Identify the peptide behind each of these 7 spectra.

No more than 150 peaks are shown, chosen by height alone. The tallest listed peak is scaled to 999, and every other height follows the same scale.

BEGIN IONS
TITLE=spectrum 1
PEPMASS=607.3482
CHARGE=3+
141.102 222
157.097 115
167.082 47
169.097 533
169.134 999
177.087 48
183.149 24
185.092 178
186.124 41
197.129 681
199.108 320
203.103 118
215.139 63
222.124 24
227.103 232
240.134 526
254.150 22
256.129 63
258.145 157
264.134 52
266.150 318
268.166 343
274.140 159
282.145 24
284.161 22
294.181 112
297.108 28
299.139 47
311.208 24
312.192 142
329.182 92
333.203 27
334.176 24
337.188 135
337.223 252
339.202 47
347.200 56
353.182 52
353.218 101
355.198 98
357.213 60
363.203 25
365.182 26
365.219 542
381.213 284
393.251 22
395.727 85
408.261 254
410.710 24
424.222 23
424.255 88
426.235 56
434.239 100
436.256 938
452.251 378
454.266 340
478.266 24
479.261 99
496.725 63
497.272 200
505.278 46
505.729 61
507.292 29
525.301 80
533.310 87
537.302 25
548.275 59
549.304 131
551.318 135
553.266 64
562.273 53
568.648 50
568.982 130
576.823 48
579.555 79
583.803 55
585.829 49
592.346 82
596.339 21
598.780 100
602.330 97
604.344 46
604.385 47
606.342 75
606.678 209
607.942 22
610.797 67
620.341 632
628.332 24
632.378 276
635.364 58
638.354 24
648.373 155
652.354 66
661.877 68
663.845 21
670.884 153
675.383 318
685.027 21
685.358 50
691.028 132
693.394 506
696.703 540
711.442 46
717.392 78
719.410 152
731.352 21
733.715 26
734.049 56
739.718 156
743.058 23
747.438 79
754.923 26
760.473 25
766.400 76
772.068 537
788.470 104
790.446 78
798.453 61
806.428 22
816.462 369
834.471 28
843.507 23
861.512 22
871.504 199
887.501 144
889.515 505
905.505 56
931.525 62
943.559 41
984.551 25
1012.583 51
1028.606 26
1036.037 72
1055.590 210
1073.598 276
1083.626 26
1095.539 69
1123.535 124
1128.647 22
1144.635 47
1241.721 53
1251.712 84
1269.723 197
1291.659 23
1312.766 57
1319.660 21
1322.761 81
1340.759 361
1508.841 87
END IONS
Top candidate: EKPVPAAPVPSPVAPAPVP (confident, 99%)
Mods: none
Intensity explained: 52%
Species: Mus musculus
Order not fixed by the main ion series: E1-K2, V18-P19
Explained peaks:
- b4-H2O, 436.256
- y2-H2O, 197.129
- y4-H2O, 365.219
- b3-H2O++, 169.097
- b2-H2O, 240.134
- b7, 693.394
- b9, 889.515
- int. PSPVA, 452.251
- y9-H2O, 816.462
- b14, 1340.759
- int. VPA, 268.166
- b4, 454.266
- b7-H2O, 675.383
- int. PAP, 266.150
- int. PVPS, 381.213
- b11, 1073.598
- b11-H2O, 1055.590
- b9-H2O, 871.504
- b13, 1269.723
- b2, 258.145
- b14++, 670.884
- b15++, 719.410
- y3, 312.192
- b5, 551.318
- b3-H2O, 337.188
- int. PSPVAP, 549.304
- y3-H2O, 294.181
- b3, 355.198
- b5-H2O, 533.310
- b16, 1508.841
- b8++, 395.727
- b13-H2O, 1251.712
- y8, 747.438
- b8, 790.446
- b14-H2O++, 661.877
- y2, 215.139
- y10, 931.525
- b13++, 635.364
- a14, 1312.766
- b7++, 347.200
- a13, 1241.721
- int. PSP-H2O, 264.134
- y11-H2O, 1012.583
- b12++, 585.829
- b12-H2O++, 576.823
- int. VPAA, 339.202
- b6-H2O, 604.344
- y9, 834.471
- b16++, 754.923
- b11++, 537.302
- int. PVPSP, 478.266
- int. PSP, 282.145
- int. VPS, 284.161

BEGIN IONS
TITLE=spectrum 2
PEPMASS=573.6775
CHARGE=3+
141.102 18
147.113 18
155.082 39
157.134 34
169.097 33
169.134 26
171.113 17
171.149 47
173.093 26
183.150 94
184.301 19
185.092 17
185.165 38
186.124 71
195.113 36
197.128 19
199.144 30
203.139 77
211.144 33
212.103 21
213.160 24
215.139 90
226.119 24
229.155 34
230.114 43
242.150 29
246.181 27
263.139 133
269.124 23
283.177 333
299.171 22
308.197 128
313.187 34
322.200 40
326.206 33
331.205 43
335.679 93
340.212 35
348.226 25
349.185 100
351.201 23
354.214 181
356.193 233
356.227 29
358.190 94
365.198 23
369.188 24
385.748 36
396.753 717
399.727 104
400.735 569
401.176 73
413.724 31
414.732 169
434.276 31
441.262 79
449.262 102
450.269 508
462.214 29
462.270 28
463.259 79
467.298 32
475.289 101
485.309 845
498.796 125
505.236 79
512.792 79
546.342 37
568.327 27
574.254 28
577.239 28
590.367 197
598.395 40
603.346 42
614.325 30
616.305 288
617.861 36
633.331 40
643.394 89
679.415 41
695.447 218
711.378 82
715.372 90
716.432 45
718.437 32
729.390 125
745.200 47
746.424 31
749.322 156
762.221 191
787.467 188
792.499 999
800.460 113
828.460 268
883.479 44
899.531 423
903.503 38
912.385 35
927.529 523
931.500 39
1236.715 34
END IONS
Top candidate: ERDSKIVVPPLPGKAL (confident, 99%)
Mods: none
Intensity explained: 60%
Species: Mus musculus
Order not fixed by the main ion series: E1-D3, S4-K5, P12-K14, A15-L16
Explained peaks:
- y8, 792.499
- y5, 485.309
- y8++, 396.753
- b8, 927.529
- a8, 899.531
- int. PGK, 283.177
- b5, 616.305
- b7, 828.460
- b6-H2O++, 356.193
- y7, 695.447
- int. PPLPGK, 590.367
- int. PGKA, 354.214
- b7++, 414.732
- int. PPL, 308.197
- b6, 729.390
- a7, 800.460
- int. PL-CO, 183.150
- b6-H2O, 711.378
- b9++, 512.792
- y2, 203.139
- b3, 401.176
- int. GK, 186.124
- int. VV-CO, 171.149
- y6, 598.395
- int. PG, 155.082
- int. IV-CO, 185.165
- b11++, 617.861
- int. PP, 195.113
- int. PL, 211.144
- int. VV, 199.144
- int. PPLPG, 462.270
- int. VP-CO, 169.134
- y7++, 348.226
- int. IV, 213.160
- b6++, 365.198
- b2-NH3, 269.124
- int. VP, 197.128

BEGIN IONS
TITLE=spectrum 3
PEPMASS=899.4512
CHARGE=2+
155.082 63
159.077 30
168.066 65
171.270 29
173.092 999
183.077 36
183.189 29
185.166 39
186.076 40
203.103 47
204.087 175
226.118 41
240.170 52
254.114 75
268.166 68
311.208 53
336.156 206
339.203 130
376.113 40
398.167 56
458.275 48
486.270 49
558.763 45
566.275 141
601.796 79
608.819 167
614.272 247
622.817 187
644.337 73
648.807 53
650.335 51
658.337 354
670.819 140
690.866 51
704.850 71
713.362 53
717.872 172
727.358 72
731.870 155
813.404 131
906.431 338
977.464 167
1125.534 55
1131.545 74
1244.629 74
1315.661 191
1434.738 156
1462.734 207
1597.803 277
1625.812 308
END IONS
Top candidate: KEVDRYDAPGIAFYPG (probable, 90%)
Mods: none
Intensity explained: 58%
Species: Mus musculus
Order not fixed by the main ion series: K1-D7, P9-G10, P15-G16
Explained peaks:
- y2, 173.092
- b12++, 658.337
- b7, 906.431
- b13, 1462.734
- y3, 336.156
- b12, 1315.661
- b11++, 622.817
- b8, 977.464
- a13, 1434.738
- b13++, 731.870
- b10++, 566.275
- b14++, 813.404
- b3-H2O, 339.203
- b10, 1131.545
- b11, 1244.629
- int. PGI, 268.166
- y2-H2O, 155.082
- int. PGIAF, 486.270
- int. APG, 226.118

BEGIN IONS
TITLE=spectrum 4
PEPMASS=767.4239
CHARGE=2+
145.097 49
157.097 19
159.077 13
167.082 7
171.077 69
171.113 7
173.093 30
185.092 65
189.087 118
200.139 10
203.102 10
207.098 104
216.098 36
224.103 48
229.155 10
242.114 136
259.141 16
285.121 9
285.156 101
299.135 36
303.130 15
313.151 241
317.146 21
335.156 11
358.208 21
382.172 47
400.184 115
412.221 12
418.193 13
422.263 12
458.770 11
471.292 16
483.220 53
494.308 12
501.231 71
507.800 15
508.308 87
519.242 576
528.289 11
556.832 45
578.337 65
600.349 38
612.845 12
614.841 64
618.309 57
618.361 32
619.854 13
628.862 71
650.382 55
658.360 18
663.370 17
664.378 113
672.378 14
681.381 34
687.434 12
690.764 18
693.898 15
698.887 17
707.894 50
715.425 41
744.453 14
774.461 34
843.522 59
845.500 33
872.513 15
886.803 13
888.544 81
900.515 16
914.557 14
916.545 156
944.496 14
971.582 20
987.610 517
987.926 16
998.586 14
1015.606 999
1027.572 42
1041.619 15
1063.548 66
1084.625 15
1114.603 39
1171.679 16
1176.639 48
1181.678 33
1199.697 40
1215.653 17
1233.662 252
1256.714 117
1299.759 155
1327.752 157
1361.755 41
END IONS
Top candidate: TAKGLFRAAVPSGAST (confident, 99%)
Mods: none
Intensity explained: 83%
Order not fixed by the main ion series: T1-A2
Explained peaks:
- b10, 1015.606
- y6, 519.242
- a10, 987.610
- y13, 1233.662
- int. PSGA, 313.151
- b14, 1327.752
- b9, 916.545
- a14, 1299.759
- int. PSG, 242.114
- y2-H2O, 189.087
- b13, 1256.714
- int. PSGAS, 400.184
- b14++, 664.378
- y2, 207.098
- b10++, 508.308
- a9, 888.544
- b13++, 628.862
- y6-H2O, 501.231
- y11, 1063.548
- int. PS, 185.092
- y7, 618.309
- b15++, 707.894
- a2, 145.097
- int. PSG-H2O, 224.103
- y12, 1176.639
- b11++, 556.832
- y14, 1361.755
- b12, 1199.697
- b12++, 600.349
- int. SGA, 216.098
- b7, 774.461
- y14++, 681.381
- b12-H2O, 1181.678
- b8, 845.500
- b6, 618.361
- b2, 173.093
- y4-H2O, 317.146
- b4, 358.208
- int. PS-CO, 157.097
- b15-H2O++, 698.887
- y13-H2O, 1215.653
- b5, 471.292
- int. SGAS, 303.130
- b10-NH3, 998.586
- y14-H2O++, 672.378
- int. AS, 159.077
- b13-H2O++, 619.854
- y4, 335.156
- b9++, 458.770
- int. AK, 200.139
- int. PS-H2O, 167.082
- int. GL, 171.113

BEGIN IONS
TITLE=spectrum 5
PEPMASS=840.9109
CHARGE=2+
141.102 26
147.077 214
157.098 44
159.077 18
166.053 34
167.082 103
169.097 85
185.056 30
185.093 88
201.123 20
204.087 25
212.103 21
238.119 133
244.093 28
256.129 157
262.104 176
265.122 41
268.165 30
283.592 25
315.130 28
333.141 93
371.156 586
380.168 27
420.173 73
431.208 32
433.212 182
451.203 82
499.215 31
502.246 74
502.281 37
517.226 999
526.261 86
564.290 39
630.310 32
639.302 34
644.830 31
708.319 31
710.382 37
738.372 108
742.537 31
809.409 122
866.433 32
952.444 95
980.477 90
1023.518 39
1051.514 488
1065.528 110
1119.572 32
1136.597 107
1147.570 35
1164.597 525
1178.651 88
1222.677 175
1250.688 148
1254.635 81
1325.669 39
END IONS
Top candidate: VPFWAHAGNAIPSADQ (confident, 99%)
Mods: none
Intensity explained: 75%
Species: Mus musculus
Order not fixed by the main ion series: V1-H6
Explained peaks:
- y5, 517.226
- int. PSAD, 371.156
- b11, 1164.597
- b10, 1051.514
- y1, 147.077
- y2, 262.104
- int. PSA, 256.129
- int. PSA-H2O, 238.119
- b7, 809.409
- b6, 738.372
- a11, 1136.597
- int. PS-H2O, 167.082
- y3, 333.141
- b9, 980.477
- int. PS, 185.093
- b10++, 526.261
- int. PFWA, 502.246
- y4, 420.173
- int. PS-CO, 157.098
- a10, 1023.518
- a6, 710.382
- b11-NH3, 1147.570
- int. PFWAH, 639.302
- int. PFW, 431.208
- b8, 866.433
- y6, 630.310
- y5-H2O, 499.215
- y2-H2O, 244.093
- y3-H2O, 315.130
- int. HAGN, 380.168
- int. SA, 159.077

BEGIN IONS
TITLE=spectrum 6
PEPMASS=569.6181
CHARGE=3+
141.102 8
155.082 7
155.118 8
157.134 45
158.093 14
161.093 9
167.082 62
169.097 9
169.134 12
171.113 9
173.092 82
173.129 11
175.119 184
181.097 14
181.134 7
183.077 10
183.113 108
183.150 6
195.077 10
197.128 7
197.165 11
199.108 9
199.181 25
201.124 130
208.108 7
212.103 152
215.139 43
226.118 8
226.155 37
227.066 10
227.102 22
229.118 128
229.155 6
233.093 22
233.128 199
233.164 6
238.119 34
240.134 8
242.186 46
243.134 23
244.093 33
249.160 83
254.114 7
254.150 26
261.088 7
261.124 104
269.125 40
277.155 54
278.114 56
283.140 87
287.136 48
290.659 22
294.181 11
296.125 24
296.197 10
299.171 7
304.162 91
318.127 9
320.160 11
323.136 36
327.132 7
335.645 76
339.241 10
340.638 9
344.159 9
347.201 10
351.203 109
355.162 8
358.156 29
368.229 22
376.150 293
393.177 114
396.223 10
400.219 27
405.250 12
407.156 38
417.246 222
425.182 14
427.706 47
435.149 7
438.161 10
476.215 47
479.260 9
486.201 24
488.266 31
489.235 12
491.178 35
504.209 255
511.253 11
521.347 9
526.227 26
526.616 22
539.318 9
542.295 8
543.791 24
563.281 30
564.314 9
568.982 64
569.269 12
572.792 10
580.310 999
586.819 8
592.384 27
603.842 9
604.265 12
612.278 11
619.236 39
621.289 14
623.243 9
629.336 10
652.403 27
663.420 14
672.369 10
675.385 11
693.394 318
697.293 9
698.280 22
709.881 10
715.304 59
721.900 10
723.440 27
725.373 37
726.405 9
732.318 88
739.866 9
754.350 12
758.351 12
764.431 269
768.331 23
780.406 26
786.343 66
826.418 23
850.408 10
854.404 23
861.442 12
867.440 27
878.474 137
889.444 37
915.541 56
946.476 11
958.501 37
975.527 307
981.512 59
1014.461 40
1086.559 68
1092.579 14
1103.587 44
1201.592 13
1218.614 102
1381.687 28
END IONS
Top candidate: IDPYDQPNAIYIER (confident, 99%)
Mods: none
Intensity explained: 68%
Species: Mus musculus
Order not fixed by the main ion series: I1-D2
Explained peaks:
- y4, 580.310
- y5, 693.394
- y8, 975.527
- int. DPY, 376.150
- y6, 764.431
- int. PYDQ, 504.209
- y3, 417.246
- int. PY-CO, 233.128
- y1, 175.119
- int. PN, 212.103
- y7, 878.474
- a2, 201.124
- b2, 229.118
- int. PY, 261.124
- y10, 1218.614
- y2, 304.162
- b6, 732.318
- int. PNA, 283.140
- int. IY-CO, 249.160
- y9-NH3, 1086.559
- int. PYDQPN, 715.304
- int. IY, 277.155
- y2-NH3, 287.136
- y9, 1103.587
- int. IE-CO, 215.139
- b9, 1014.461
- int. YDQ, 407.156
- y8-NH3, 958.501
- int. DPYD, 491.178
- int. DQ, 244.093
- y8++, 488.266
- y4-NH3, 563.281
- y11, 1381.687
- y3-NH3, 400.219
- int. IE, 243.134
- y4++, 290.659
- y1-NH3, 158.093
- y10-NH3, 1201.592
- b4, 489.235
- b5, 604.265
- y7-NH3, 861.442
- y5-H2O, 675.385
- int. PNAI, 396.223
- int. PNAIYI, 672.369
- y5++, 347.201
- y8-H2O++, 479.260
- y12++, 739.866
- int. QP, 226.118
- int. NAI, 299.171

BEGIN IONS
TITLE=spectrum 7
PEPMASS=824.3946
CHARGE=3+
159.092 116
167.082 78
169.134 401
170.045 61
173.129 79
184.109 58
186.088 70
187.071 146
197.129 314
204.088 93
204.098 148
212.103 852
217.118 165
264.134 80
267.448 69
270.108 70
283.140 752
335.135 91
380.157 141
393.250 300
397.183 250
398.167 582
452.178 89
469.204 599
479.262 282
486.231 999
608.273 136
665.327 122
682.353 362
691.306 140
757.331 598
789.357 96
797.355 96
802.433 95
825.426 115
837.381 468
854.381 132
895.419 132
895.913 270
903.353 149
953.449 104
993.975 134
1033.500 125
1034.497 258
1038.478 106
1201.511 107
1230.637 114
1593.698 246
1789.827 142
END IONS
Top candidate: GPDGKGMNPPSYYTQPVPVPNANA (probable, 90%)
Mods: none
Intensity explained: 69%
Species: Mus musculus
Order not fixed by the main ion series: G1-D3, G4-N8, P10-S11, Y12-Q15, P16-V17, P18-V19, P20-A22, N23-A24
Explained peaks:
- y5, 486.231
- int. NP, 212.103
- int. PNA, 283.140
- y5-NH3, 469.204
- b8, 757.331
- int. PV-CO, 169.134
- y7, 682.353
- int. PV, 197.129
- int. PVPV, 393.250
- int. PVPNA, 479.262
- b17++ iso1, 895.913
- int. PNAN, 397.183
- b15, 1593.698
- y2, 204.098
- y2-NH3, 187.071
- b17, 1789.827
- int. PPSYY, 608.273
- b17++, 895.419
- b9, 854.381
- b20-NH3++, 1033.500
- y7-NH3, 665.327
- b11, 1038.478
- b15++, 797.355
- b3, 270.108
- y2-H2O, 186.088
- int. NP-CO, 184.109

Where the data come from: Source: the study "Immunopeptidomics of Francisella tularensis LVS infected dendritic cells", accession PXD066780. The study identifies MHC class II peptides from Francisella tularensis presented by mouse bone marrow-derived dendritic cells infected with the LVS strain or its dsbA deletion mutant, with lipopolysaccharide-stimulated uninfected cells as controls. It also compares the proteomes of in vitro cultured LVS and LVS dsbA mutant bacteria by label-free quantitation. Protease digestion: not performed. The mass spectrometer was Q Exactive.